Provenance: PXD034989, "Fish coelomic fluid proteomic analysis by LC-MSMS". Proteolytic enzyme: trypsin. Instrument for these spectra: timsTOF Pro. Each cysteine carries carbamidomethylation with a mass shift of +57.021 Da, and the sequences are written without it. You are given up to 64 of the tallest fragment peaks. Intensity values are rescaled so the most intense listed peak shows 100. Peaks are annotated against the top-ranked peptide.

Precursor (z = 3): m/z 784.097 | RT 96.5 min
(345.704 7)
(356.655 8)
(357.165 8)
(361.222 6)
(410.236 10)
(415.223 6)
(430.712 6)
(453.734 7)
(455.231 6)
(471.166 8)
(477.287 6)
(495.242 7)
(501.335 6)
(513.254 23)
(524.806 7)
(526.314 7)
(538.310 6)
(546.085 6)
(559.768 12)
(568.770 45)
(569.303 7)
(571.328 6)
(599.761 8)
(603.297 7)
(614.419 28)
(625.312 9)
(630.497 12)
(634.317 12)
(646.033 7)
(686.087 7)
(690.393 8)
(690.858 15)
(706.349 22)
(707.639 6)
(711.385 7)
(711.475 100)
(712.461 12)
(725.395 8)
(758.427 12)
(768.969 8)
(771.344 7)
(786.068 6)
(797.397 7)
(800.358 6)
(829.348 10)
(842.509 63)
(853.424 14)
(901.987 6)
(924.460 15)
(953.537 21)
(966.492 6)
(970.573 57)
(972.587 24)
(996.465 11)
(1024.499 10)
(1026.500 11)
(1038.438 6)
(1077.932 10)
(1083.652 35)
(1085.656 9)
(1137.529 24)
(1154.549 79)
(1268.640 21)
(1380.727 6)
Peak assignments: 501.335 -> y4; 614.419 -> y5; 711.475 -> y6; 842.509 -> y7; 970.573 -> y8; 1083.652 -> y9; 706.349 -> b6; 853.424 -> b7; 924.460 -> b8; 513.254 -> b9++; 1154.549 -> b10; 634.317 -> b11++; 1380.727 -> b12; 690.858 -> b12++; 953.537 -> y8-NH3; 453.734 -> b8-H2O++; 1137.529 -> b10-NH3; 568.770 -> b10-H2O++; 625.312 -> b11-H2O++
Ranking:
1. GSIRYEFATEILQMPIQLLK, very strong, 99%
Mods: none
Chemical formula: C108H176N26O30S
Intensity explained: 60%
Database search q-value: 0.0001
Stretches of unproven order: G1-E6, Q17-K20